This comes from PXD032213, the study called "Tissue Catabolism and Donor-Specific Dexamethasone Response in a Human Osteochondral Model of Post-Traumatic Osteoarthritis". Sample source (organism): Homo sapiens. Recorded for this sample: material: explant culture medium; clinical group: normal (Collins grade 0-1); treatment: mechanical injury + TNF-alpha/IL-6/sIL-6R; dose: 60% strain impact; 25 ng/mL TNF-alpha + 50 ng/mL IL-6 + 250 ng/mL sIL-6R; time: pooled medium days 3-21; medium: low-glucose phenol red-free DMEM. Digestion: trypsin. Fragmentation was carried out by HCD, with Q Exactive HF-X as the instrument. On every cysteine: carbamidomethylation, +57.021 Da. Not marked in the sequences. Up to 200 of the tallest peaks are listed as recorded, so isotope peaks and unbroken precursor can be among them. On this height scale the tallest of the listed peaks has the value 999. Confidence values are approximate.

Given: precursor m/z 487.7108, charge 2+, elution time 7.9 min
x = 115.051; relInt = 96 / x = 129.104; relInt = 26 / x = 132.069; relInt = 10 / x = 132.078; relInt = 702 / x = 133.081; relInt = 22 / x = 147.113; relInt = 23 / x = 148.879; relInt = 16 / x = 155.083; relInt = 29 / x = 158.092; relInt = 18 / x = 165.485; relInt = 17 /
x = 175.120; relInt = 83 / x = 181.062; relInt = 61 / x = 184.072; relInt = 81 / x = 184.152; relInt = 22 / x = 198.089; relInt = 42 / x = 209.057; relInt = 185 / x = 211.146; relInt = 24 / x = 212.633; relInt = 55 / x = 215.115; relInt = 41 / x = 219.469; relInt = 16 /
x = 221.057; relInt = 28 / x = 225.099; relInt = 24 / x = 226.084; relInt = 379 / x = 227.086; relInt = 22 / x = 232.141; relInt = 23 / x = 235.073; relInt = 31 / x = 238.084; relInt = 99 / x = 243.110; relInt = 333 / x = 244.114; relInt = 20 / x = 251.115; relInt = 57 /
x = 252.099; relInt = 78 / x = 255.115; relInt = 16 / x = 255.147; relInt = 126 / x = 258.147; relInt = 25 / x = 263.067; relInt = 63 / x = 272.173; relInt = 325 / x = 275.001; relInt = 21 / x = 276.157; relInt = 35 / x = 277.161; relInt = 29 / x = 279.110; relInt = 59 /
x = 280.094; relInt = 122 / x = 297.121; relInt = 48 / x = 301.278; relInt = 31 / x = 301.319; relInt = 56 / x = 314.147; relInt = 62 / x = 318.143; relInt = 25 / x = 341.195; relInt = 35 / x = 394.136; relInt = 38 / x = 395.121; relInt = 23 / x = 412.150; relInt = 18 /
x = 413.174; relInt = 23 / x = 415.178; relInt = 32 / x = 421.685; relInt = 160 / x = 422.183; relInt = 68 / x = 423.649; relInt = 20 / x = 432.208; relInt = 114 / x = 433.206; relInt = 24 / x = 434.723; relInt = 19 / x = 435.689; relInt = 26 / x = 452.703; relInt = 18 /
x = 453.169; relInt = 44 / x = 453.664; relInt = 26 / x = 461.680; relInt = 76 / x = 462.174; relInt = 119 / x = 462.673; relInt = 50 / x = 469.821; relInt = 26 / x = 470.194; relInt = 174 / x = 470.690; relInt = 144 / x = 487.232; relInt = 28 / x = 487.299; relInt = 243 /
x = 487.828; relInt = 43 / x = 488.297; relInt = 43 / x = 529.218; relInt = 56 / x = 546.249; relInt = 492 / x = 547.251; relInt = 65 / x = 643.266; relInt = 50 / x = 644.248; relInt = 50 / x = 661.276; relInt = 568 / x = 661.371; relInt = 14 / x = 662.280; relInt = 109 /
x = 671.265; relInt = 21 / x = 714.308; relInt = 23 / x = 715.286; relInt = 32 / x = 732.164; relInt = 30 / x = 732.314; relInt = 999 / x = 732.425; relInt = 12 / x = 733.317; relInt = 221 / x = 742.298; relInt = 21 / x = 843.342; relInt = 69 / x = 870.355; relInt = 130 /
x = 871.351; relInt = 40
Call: NQADNCPR
Probability: 0.99
Error: +3.6 ppm; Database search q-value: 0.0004; Species: Homo sapiens; Order not fixed by the main ion series: N1-Q2
Interpreted peaks: 175.120 is y1; 272.173 is y2; 432.208 is y3; 546.249 is y4; 661.276 is y5; 732.314 is y6; 243.110 is b2; 314.147 is b3; 158.092 is y1-17; 255.147 is y2-17; 415.178 is y3-17; 529.218 is y4-17; 643.266 is y5-18; 644.248 is y5-17; 714.308 is y6-18; 715.286 is y6-17; 843.342 is y7-17; 421.685 is y7-18^2; 225.099 is b2-18; 226.084 is b2-17; 297.121 is b3-17; 412.150 is b4-17; 215.115 is a2; 227.086 is b2-17+i; 244.114 is b2+i; 422.183 is y7-18^2+i; 547.251 is y4+i; 662.280 is y5+i; 733.317 is y6+i